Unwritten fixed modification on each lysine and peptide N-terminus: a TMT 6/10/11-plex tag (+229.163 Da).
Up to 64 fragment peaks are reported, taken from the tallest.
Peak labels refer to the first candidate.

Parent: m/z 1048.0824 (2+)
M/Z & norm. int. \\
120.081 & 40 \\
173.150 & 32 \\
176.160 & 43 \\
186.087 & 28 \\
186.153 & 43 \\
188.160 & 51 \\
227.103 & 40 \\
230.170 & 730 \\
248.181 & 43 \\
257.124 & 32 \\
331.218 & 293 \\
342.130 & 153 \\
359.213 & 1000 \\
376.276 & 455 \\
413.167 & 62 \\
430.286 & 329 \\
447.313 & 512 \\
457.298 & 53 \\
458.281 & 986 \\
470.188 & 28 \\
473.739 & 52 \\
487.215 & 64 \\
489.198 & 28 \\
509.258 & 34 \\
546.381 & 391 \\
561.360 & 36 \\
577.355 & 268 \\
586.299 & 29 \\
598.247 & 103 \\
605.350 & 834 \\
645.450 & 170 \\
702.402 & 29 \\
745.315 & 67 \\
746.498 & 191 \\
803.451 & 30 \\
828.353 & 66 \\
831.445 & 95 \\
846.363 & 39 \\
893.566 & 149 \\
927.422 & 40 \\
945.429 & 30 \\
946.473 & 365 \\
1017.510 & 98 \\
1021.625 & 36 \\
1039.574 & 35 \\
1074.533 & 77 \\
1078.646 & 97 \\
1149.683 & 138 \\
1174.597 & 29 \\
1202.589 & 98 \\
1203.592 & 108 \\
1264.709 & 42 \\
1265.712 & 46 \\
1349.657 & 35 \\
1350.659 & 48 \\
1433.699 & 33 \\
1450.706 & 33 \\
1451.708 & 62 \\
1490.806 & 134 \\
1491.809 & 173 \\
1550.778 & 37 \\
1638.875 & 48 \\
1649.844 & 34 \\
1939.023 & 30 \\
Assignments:
ion	m/z
imm. F	120.081
int. GQ	186.087
int. PE	227.103
whole tag	230.170
int. AGQ	257.124
a1	331.218
int. PED	342.130
b1	359.213
y1	376.276
int. PEDA	413.167
a2	430.286
y2	447.313
b2	458.281
int. PEDAG	470.188
int. FPED	489.198
y3	546.381
a3	577.355
int. PEDAGQ	598.247
b3	605.350
y4	645.450
b4	702.402
y5	746.498
a5	803.451
b5	831.445
y6	893.566
b6	946.473
b7	1017.510
y7	1021.625
p-NH3(2+)	1039.574
b8	1074.533
y8	1078.646
y9	1149.683
a9	1174.597
b9	1202.589
b9 M+1	1203.592
y10	1264.709
y10 M+1	1265.712
b10	1349.657
b10 M+1	1350.659
b11	1450.706
y12	1490.806
y12 M+1	1491.809
Best candidate: EVFPEDAGQFTVVAK - 0.99
Monoisotopic mass: 2094.1403 Da | Share of listed intensity explained: 90% | Cleavages seen: 14 of 14 | Protein match: Titin (sls, Q9I7U4) | Protein positions: 16563-16577

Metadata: Sample organism: Drosophila melanogaster. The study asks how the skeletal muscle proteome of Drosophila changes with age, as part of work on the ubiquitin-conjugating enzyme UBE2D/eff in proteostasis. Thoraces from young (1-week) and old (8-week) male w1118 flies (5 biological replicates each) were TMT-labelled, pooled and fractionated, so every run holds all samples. The protein sample was treated with trypsin for digestion. Data were collected with HCD fragmentation on Orbitrap Fusion.